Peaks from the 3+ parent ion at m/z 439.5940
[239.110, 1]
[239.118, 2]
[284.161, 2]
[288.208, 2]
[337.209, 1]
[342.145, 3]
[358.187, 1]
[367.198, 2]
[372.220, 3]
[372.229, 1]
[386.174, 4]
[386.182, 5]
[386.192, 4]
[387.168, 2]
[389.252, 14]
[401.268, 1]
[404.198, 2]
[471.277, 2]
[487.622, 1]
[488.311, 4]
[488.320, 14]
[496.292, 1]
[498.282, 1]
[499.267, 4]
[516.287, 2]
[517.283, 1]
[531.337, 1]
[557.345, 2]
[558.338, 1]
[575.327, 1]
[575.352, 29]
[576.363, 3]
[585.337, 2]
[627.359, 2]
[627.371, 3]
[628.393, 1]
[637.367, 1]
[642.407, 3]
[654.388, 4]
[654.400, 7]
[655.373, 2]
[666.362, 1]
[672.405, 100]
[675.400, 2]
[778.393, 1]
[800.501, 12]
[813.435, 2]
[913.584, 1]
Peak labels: 389.252 (y3), 488.320 (y4), 575.352 (y5), 672.405 (y6), 800.501 (y7), 913.584 (y8), 404.198 (b3), 517.283 (b4), 557.345 (y5-H2O), 654.388 (y6-H2O), 655.373 (y6-NH3), 239.118 (b2-H2O), 386.182 (b3-H2O), 387.168 (b3-NH3), 499.267 (b4-H2O), 627.359 (b5-H2O), 284.161 (internal PSV)
Putative peptide: QQFIKPSVTLR - 99%
PTMs: none
Elemental formula: C60H101N17O16
Precursor mass error: -0.8 ppm
Matched intensity: 75%
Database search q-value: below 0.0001
Source protein: Small ribosomal subunit protein bS21 (rpsU, A0A3M7L5Q2)
Protein's organism: Chryseobacterium nematophagum
Residues whose order the peaks leave open: Q1-F3, T9-R11

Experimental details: The analysed material came from Chryseobacterium nematophagum. Experimental condition: material: culture supernatant (secreted proteins); time: overnight culture; extract: TCA precipitation. Proteins were proteolysed with trypsin. Instrument used: timsTOF HT.